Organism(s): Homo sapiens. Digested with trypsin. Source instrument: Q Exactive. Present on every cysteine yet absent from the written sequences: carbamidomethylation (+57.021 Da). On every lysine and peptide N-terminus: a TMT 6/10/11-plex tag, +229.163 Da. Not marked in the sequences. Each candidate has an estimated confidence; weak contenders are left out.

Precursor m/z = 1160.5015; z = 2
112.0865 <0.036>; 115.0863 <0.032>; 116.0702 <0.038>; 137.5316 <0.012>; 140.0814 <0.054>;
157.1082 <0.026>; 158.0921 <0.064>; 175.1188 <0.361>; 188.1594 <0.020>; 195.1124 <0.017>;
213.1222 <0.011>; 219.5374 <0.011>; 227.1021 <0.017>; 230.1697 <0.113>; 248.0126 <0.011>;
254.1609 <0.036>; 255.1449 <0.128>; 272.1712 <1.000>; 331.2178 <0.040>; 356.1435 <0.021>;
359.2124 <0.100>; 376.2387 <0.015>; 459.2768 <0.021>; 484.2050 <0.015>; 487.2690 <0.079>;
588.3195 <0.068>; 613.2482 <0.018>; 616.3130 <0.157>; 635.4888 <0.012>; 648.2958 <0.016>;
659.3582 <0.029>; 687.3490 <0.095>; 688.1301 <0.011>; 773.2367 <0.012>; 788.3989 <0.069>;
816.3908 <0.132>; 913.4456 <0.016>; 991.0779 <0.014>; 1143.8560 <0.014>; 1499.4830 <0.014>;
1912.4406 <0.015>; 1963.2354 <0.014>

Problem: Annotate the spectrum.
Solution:
m/z 175.1188: y1 +R
m/z 272.1712: y2 +P
m/z 648.2958: y6
m/z 359.2124: b1 +E
m/z 487.2690: b2 +Q
m/z 616.3130: b3 +E
m/z 687.3490: b4 +A
m/z 816.3908: b5 +E
m/z 913.4456: b6 +P
m/z 157.1082: y1-18
m/z 158.0921: y1-17
m/z 254.1609: y2-18
m/z 255.1449: y2-17
m/z 331.2178: a1
m/z 459.2768: a2
m/z 588.3195: a3
m/z 659.3582: a4
m/z 788.3989: a5
m/z 227.1021: EP internal
m/z 356.1435: EPE internal
m/z 484.2050: PEEQ internal
m/z 613.2482: PEEQE internal
m/z 112.0865: immonium R-17
m/z 230.1697: tag ion

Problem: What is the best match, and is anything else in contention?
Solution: EQEAEPEEQEEDSSSDPR
Confidence in the match: almost certain

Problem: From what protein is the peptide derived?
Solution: Microfibrillar-associated protein 1 (MFAP1, P55081), residues 68 to 85.